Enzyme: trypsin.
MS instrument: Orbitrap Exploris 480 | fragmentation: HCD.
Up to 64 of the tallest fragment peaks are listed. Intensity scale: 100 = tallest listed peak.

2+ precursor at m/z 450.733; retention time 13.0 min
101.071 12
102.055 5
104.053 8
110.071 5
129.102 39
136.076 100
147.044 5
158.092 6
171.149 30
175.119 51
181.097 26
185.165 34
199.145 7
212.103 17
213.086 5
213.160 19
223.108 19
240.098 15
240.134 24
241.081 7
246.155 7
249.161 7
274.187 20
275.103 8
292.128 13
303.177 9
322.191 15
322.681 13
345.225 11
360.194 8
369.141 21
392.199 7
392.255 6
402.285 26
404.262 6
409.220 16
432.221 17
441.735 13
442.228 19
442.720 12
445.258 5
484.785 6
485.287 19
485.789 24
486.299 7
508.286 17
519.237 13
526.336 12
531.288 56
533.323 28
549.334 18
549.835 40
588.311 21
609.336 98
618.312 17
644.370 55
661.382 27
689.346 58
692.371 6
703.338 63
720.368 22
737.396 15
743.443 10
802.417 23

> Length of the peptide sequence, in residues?
It contains 7 residues.

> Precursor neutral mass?
(m/z − 1.00728) × 2 = 899.451 Da.

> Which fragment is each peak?
175.12 y1, 246.16 y2, 409.22 y3, 508.29 y4, 609.34 y5, 737.40 y6, 292.13 b2, 158.09 y1-NH3, 392.20 y3-NH3, 720.37 y6-NH3, 360.19 y6-H2O++, 275.10 b2-NH3, 441.74 precursor-H2O++, 101.07 imm Q, 136.08 imm Y

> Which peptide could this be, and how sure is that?
YQTVYAR
Confidence: very strong
Probable second peptide in the scan: VVDGADIGR (2+, m/z 451.24): 199.15 b2, 345.23 y3, 442.23 b5, 531.29 y5, 588.31 y6, 703.34 y7